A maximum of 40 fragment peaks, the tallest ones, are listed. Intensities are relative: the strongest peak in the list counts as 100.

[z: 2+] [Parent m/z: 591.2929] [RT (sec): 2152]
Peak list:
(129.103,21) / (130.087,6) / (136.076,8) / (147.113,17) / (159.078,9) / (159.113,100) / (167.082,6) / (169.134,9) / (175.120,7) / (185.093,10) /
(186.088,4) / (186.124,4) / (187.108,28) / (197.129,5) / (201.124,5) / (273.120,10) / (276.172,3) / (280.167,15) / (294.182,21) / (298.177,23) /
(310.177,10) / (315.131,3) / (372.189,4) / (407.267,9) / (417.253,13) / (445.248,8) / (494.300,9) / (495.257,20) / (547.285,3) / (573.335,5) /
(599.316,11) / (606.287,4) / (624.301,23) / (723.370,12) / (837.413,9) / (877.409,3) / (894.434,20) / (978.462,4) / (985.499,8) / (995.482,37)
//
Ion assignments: 129.10 is y_1-H2O, 130.09 is y_1-NH3, 136.08 is imm. Y, 147.11 is y_1, 159.08 is internal-TG, 159.11 is a_2, 186.09 is internal-GQ, 187.11 is b_2, 201.12 is internal-VT, 273.12 is internal-TGN, 310.18 is y_2, 315.13 is internal-EGQ, 372.19 is internal-VTGN, 495.26 is y_4, 606.29 is y_5-H2O, 624.30 is y_5, 723.37 is y_6, 837.41 is y_7, 877.41 is y_8-NH3, 894.43 is y_8, 978.46 is y_9-NH3, 995.48 is y_9
Top candidate: SVTGNVEGQYK - 99%
Monoisotopic mass: 1180.5724 Da
Intensity explained: 68%
Bonds covered: 8 of 10
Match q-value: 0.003
Precursor neutral mass: 1180.571 Da
Cleavage: one end was not made by the enzyme
Order not shown by the fragments: S1-V2, G8-Q9

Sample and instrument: The specimen is from Bombyx mori. Conditions of this sample: material: whole animal; time: pupa, day 3 post-pupation; stage: pupa. Protease for the digest: trypsin. These are HCD spectra acquired on Orbitrap Exploris 480.